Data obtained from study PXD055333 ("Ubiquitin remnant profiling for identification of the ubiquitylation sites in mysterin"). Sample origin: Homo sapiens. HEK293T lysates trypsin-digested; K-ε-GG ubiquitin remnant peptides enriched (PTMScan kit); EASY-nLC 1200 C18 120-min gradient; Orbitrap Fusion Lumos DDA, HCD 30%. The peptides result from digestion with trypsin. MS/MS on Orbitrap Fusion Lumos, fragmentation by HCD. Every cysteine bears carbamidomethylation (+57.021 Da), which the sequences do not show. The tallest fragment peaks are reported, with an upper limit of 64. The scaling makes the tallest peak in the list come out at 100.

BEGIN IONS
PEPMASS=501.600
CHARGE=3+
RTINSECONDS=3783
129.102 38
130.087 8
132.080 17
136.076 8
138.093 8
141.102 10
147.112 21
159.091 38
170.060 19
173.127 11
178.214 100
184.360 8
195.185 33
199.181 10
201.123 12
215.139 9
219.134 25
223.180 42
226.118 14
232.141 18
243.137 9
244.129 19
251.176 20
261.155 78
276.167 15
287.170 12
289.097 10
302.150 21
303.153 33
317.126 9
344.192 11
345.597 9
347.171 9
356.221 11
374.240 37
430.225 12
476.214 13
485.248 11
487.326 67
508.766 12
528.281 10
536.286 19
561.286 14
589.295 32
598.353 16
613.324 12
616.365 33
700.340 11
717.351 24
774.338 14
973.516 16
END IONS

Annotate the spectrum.
  129.10 y1-H2O
  130.09 y1-NH3
  147.11 y1
  159.09 Imm-W
  244.13 y2-NH3
  261.16 y2
  356.22 y6-H2O(2+)
  374.24 y3
  487.33 y4
  598.35 y5-H2O
  616.37 y5
  774.34 b5
  973.52 y8

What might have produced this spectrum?
WTK[GG]EDLELINK
Confidence in the match: confident

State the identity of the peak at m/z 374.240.
The peak at m/z 374.240 is the ion y3, which here means the last 3 residues (INK), charge 1+.

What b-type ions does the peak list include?
b5.